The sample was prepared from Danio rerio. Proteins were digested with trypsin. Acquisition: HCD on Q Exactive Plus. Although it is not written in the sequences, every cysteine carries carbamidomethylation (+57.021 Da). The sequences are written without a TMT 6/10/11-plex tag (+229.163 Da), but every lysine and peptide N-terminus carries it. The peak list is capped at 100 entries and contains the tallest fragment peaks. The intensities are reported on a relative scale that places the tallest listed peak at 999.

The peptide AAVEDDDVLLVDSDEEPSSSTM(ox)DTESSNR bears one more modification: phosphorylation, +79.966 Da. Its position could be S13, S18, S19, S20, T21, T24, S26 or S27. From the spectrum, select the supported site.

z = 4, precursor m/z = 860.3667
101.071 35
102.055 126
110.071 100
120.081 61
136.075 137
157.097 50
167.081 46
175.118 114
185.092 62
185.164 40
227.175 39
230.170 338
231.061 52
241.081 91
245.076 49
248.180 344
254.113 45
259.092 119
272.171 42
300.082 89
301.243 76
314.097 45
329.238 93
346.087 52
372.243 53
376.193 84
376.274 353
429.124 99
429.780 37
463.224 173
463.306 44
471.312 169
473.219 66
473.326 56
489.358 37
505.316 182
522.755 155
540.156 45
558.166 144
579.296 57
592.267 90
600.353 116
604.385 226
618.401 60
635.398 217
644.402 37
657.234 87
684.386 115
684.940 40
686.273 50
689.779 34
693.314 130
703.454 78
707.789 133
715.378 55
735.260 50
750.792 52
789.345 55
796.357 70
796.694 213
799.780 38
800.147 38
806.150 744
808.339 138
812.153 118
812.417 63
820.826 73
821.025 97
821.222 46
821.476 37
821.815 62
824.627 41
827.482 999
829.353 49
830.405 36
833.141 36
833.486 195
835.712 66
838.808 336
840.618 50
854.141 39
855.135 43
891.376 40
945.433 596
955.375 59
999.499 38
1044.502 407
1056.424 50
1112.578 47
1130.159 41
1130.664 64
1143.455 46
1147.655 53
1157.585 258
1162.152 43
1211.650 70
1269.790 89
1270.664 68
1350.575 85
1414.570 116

The modification is located at S13, i.e. AAVEDDDVLLVDS(ph)DEEPSSSTM(ox)DTESSNR. The modification must be on S13, not on S18, to fit y13++ at 707.789 and y13+ at 1414.570. Modification at S13 explains y13++ at 707.789 and y13+ at 1414.570; modification at S19 does not. Supporting ion data: y13++ at 707.789, y10+ at 1143.455 and y13+ at 1414.570. Fit: S13, not S20.

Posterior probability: 98%
Identified fragments: b7+ (945.433) | b8+ (1044.502) | whole tag (230.170) | b9+ (1157.585) | y4+ (463.224) | b3+ (471.312) | y7+ (808.339) | y13++ (707.789) | y6+ (693.314) | imm(E) (102.055) | b4+ (600.353) | y13+ (1414.570) | y1+ (175.118) | y5+ (592.267) | y13-CH4SO+ (1350.575) | y3+ (376.193) | b10+ (1270.664) | y8+ (955.375) | b5+ (715.378) | b2+ (372.243) | internal DDD (346.087) | y9+ (1056.424) | y10+ (1143.455) | y8-CH4SO+ (891.376) | b6+ (830.405)